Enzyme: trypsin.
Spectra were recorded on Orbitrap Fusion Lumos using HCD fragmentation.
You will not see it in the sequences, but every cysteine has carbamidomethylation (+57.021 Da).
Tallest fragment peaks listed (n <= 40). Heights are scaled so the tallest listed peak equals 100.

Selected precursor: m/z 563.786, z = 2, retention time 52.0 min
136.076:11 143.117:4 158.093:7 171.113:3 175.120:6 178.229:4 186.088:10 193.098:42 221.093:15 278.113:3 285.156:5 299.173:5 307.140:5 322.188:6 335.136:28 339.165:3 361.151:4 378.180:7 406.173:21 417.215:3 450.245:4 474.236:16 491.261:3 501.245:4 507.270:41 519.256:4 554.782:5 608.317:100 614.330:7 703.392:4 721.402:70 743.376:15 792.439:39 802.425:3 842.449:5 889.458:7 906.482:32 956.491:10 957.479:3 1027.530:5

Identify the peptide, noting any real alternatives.
GYNALTGQFR [99%]

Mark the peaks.
136.08: Y immonium, 158.09: y1-NH3, 175.12: y1, 186.09: int. NA, 193.10: a2, 221.09: b2, 278.11: int. YN, 299.17: int. NAL, 307.14: a3, 322.19: y2, 335.14: b3, 378.18: a4, 406.17: b4, 450.25: y3, 491.26: a5, 501.25: b5-H2O, 507.27: y4, 519.26: b5, 554.78: precursor-H2O 2+, 608.32: y5, 703.39: y6-H2O, 721.40: y6, 792.44: y7, 889.46: y8-NH3, 906.48: y8
Likely interfering peptide: VANVELYYR/2 at m/z 563.80, with 171.11: b2, 285.16: b3, 614.33: y4, 743.38: y5, 842.45: y6, 956.49: y7, 1027.53: y8